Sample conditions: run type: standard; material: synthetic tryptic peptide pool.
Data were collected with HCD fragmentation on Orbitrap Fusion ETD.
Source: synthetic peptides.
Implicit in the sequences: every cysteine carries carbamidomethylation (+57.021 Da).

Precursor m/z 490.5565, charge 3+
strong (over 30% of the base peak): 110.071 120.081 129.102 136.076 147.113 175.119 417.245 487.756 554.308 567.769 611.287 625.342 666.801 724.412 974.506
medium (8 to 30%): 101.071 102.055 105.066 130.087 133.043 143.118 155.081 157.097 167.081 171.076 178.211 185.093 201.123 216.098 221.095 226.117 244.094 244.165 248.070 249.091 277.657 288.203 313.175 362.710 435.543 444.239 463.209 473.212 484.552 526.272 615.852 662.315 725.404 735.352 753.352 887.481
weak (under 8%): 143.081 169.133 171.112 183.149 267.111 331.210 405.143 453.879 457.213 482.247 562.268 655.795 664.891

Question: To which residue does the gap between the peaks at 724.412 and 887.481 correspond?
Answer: The spacing comes out at 163.069. That corresponds to tyrosine (Y), residue mass 163.063.

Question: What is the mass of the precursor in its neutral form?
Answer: Take the m/z, subtract 1.00728, multiply what remains by 3, and you get 1468.648 Da.

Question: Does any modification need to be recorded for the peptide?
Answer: Yes, the peptide has oxidation on M1.

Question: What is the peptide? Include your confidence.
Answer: M[+15.9949]TSCSYVAHERL (confidence 99%)

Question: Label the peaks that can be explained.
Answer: 102.055: imm E | 110.071: imm H | 133.043: imm C(cam) | 136.076: imm Y | 143.118: internal VA-CO | 171.112: internal VA | 185.093: b2-CH4SO | 221.095: a2 | 248.070: internal SC | 249.091: b2 | 267.111: internal HE | 277.657: y4++ | 288.203: y2 | 313.175: y5++ | 362.710: y6++ | 417.245: y3 | 444.239: y7++ | 484.552: prec-H2O+++ | 487.756: y8++ | 554.308: y4 | 567.769: y9++ | 611.287: y10++ | 625.342: y5 | 724.412: y6 | 725.404: y6 isotope | 887.481: y7 | 974.506: y8